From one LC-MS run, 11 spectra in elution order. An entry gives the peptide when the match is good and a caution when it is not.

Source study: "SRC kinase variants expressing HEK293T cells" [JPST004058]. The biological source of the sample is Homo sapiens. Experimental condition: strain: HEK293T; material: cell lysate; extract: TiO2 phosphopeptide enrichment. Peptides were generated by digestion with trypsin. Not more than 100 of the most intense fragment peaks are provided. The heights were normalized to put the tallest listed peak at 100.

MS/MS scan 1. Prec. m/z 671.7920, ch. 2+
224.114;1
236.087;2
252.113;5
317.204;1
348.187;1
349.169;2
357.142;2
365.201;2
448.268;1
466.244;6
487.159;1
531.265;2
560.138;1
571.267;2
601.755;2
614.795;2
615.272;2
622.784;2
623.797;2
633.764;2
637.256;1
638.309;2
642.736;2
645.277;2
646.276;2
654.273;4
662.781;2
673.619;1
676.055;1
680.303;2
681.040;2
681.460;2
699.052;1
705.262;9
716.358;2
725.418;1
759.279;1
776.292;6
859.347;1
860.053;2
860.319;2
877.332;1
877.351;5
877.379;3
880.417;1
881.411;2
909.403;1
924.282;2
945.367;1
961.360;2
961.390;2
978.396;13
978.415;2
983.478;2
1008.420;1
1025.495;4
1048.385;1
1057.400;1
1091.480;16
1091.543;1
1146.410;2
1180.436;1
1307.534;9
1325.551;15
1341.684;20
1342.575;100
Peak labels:
224.114	a2
252.113	b2
466.244	b4
487.159	y3-NH3
662.781	prec-H2O++
705.262	y5
759.279	y6-NH3
776.292	y6
859.347	y7-H2O
860.319	y7-NH3
877.351	y7
961.360	y8-NH3
978.396	y8
1091.480	y9
1342.575	prec
Peptide matches: {"NHLTTASNY[+79.9663]NK": "very strong"}

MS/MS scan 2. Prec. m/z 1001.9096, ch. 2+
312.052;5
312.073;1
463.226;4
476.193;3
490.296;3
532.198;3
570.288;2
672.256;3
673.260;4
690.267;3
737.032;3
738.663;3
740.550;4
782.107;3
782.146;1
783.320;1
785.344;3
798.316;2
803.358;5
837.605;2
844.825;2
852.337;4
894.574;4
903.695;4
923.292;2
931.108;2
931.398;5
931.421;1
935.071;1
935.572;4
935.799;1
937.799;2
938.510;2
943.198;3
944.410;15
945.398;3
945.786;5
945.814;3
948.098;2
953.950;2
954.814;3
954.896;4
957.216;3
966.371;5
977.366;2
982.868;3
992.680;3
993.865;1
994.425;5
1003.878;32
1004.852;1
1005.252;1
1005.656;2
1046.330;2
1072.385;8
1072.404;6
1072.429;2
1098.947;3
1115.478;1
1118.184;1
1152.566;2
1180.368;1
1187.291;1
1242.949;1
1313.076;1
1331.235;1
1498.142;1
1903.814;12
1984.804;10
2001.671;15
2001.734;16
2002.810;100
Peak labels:
463.226	y4
532.198	b7
672.256	b9-H2O
690.267	b9
785.344	b10-H2O
803.358	b10
931.421	b11
944.410	y21++
1072.404	y11
1115.478	b13
2002.810	prec
Peptide matches: {"DGSGGASGTLQPSSGGGS[+79.9663]SNSR": "weak", "DGSGGASGTLQPSS[+79.9663]GGGSSNSR": "very weak", "DGSGGASGTLQPS[+79.9663]SGGGSSNSR": "very weak"}
The site of the modification is ambiguous.

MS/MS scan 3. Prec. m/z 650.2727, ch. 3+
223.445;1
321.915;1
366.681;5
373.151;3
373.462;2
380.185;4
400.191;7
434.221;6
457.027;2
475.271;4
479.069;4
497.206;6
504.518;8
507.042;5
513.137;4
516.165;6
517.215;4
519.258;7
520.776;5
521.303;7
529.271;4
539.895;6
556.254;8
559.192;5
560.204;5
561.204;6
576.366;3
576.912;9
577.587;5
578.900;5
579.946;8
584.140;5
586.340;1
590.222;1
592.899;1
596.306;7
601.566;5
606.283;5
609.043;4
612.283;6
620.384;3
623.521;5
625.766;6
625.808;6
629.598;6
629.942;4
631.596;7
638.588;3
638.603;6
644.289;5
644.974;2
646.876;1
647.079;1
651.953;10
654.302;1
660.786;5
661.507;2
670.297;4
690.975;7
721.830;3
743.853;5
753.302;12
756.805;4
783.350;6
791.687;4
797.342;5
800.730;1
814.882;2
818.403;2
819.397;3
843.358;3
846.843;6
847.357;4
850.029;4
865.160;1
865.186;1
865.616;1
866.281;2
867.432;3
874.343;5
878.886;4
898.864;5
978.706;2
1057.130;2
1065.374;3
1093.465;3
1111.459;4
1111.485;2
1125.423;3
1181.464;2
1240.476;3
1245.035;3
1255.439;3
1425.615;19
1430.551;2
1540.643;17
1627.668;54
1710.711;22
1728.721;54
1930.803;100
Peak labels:
434.221	y8++
576.912	y15+++
660.786	y11-H2O++
867.432	y8
1425.615	y12
1540.643	y13
1627.668	y14
1710.711	y15-H2O
1728.721	y15
Peptide matches: {"GYTSDSEVY[+79.9663]TDHGRPGK": "moderate"}

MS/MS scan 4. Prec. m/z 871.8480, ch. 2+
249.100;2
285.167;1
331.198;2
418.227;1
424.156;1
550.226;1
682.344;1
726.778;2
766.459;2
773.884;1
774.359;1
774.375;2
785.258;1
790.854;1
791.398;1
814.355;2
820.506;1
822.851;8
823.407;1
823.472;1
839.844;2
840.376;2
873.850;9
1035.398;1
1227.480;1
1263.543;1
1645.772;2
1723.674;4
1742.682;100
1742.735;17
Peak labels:
331.198	y3
418.227	y4
424.156	b3
822.851	prec-H3PO4++
839.844	prec-CH4SO++
1227.480	b10-H3PO4
1742.682	prec
Peptide matches: {"FM[+15.9949]EQS[+79.9663]RS[+79.9663]PSVSPSK": "very weak", "FM[+15.9949]EQSRS[+79.9663]PS[+79.9663]VSPSK": "very weak", "FM[+15.9949]EQS[+79.9663]RSPS[+79.9663]VSPSK": "very weak"}
The site of the modification is ambiguous.

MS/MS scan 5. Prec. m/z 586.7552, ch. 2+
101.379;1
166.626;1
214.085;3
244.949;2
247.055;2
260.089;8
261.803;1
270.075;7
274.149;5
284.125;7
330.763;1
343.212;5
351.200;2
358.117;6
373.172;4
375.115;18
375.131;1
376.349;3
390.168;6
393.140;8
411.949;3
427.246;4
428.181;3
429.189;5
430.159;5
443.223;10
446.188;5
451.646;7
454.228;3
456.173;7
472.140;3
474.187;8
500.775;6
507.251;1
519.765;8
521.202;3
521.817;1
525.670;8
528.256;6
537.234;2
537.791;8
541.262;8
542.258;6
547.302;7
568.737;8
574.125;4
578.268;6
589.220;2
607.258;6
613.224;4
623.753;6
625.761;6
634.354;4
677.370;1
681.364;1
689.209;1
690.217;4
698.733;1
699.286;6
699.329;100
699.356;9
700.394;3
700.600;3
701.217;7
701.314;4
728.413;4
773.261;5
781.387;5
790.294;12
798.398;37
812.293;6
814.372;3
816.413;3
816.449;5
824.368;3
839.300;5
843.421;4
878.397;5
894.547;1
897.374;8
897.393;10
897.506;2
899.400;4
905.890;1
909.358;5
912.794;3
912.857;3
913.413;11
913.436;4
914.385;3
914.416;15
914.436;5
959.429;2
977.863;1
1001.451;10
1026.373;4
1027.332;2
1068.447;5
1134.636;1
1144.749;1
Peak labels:
260.089	b3
343.212	y3
375.115	b4
446.188	a5
456.173	b5-H2O
474.187	b5
699.329	y5
798.398	y6
812.293	b7-H2O
Peptide matches: {"DGSDVIY[+79.9663]PAR": "strong"}

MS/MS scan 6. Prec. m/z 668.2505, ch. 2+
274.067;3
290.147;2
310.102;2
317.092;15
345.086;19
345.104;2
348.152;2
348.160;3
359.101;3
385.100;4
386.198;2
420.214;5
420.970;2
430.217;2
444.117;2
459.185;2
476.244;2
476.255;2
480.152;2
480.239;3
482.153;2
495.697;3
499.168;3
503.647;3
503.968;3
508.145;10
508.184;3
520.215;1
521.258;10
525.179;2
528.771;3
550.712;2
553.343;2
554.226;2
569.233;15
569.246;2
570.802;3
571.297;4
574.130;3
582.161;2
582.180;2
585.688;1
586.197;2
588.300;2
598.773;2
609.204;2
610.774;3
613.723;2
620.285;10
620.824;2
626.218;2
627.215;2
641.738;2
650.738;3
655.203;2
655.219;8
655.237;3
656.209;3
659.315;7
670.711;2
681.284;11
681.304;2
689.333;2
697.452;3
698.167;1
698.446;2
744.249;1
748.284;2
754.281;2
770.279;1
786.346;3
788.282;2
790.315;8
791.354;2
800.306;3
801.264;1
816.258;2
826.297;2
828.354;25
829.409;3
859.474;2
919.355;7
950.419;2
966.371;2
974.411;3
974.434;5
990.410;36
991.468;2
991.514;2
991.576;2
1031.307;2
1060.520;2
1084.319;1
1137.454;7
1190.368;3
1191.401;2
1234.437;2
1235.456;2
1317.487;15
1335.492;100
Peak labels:
317.092	a2
345.086	b2
420.214	y4
480.152	a3
508.145	b3
521.258	y5
609.204	y9-NH3++
655.219	b4
681.284	y6
828.354	y7
974.411	y8-NH3
1031.307	b7
1234.437	y9
1335.492	prec
Peptide matches: {"TY[+79.9663]YFC[+57.0215]TDTGK": "strong"}

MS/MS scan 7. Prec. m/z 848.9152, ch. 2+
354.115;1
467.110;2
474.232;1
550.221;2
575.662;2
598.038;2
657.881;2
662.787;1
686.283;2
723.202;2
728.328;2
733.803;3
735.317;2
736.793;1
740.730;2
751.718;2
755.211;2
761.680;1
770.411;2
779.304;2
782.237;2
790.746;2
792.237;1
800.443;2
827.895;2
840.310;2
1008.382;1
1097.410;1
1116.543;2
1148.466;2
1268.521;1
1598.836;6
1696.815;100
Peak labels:
474.232	b4
1097.410	b9
1696.815	prec
Peptide matches: {"TESRST[+79.9663]EPELIQVK": "weak", "TESRS[+79.9663]TEPELIQVK": "very weak"}
The site of the modification is ambiguous.

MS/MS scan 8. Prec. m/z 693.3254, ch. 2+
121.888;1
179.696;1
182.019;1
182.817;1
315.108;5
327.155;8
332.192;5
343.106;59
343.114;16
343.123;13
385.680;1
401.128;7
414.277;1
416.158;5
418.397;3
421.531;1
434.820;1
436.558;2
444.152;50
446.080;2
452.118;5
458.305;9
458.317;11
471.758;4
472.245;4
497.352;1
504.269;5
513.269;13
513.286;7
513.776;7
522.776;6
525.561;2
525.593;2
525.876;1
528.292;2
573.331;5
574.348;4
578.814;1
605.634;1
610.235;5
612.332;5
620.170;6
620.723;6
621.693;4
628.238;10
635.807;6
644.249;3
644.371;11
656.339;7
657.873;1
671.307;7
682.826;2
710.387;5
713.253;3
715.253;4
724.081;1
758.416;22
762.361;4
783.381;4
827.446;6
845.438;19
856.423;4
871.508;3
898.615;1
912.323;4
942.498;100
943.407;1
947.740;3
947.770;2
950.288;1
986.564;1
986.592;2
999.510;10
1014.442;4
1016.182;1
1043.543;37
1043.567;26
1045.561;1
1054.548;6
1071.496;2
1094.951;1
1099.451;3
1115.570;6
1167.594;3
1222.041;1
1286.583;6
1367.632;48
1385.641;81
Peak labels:
315.108	a2
343.106	b2
416.158	a3
444.152	b3
458.305	y4
471.758	y9++
513.269	y10-H2O++
573.331	y5
610.235	b5-H2O
628.238	b5
644.371	y6
758.416	y7
827.446	y8-H2O
845.438	y8
942.498	y9
1043.543	y10
1286.583	y11
1385.641	prec
Peptide matches: {"VY[+79.9663]TPSNADIGLR": "very strong"}

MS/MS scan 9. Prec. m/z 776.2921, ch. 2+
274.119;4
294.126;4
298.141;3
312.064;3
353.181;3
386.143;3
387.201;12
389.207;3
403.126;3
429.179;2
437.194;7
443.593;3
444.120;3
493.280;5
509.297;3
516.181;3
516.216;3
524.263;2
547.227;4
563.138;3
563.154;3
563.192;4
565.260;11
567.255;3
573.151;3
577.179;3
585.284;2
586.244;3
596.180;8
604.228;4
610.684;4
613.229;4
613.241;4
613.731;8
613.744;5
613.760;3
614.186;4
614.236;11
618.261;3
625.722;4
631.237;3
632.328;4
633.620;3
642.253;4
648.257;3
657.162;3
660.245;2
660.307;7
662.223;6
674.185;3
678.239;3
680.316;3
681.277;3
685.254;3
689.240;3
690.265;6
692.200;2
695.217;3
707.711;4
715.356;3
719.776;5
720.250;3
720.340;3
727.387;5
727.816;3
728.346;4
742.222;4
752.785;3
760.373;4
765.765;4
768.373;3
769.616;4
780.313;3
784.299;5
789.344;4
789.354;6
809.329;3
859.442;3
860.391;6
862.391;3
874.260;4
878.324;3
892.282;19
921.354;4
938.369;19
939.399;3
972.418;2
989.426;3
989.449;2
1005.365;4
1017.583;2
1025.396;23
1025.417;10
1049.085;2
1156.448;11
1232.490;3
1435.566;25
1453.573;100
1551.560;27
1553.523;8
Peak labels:
387.201	y3
547.227	y4
563.154	b4
660.307	y5
674.185	b5-H2O
681.277	y10-H2O++
690.265	y10++
692.200	b5
789.354	y6
860.391	y7
874.260	b7-H2O
892.282	b7
972.418	y8-NH3
989.426	y8
1005.365	b8
Peptide matches: {"DGFY[+79.9663]EAELC[+57.0215]PDR": "strong"}

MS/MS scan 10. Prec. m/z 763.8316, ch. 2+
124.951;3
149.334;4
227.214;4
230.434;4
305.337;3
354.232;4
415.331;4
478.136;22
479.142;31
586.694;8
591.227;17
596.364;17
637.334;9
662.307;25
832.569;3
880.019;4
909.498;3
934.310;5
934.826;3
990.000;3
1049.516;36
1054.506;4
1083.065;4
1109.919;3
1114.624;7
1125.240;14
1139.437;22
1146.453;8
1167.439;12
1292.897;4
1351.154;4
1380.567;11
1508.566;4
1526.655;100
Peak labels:
478.136	b3
1049.516	y8
1139.437	a8
1167.439	b8
1380.567	b10
1526.655	prec
Peptide matches: {"SFY[+79.9663]PY[+79.9663]IHVVNK": "moderate"}

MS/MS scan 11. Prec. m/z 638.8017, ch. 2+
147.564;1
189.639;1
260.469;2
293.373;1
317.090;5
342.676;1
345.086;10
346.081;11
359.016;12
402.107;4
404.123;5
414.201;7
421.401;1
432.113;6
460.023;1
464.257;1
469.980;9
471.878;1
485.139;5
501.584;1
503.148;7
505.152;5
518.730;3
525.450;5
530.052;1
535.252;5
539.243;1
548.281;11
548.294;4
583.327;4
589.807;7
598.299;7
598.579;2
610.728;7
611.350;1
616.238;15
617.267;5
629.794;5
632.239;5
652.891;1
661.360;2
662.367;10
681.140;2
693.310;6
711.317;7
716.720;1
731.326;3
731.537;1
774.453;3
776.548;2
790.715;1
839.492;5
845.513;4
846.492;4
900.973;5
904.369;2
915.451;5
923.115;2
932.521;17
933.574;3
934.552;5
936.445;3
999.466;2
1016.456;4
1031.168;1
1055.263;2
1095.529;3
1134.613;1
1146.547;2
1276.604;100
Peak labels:
317.090	a2
345.086	b2
402.107	Y[+79.9663]SA internal
404.123	a3
432.113	b3
485.139	b4-H2O
503.148	b4
548.281	y4
589.807	prec-H3PO4++
616.238	b5
629.794	prec-H2O++
661.360	y5
711.317	b6-H2O
774.453	y6
932.521	y8
1016.456	b8
1276.604	prec
Peptide matches: {"TY[+79.9663]SALIWTNK": "very strong"}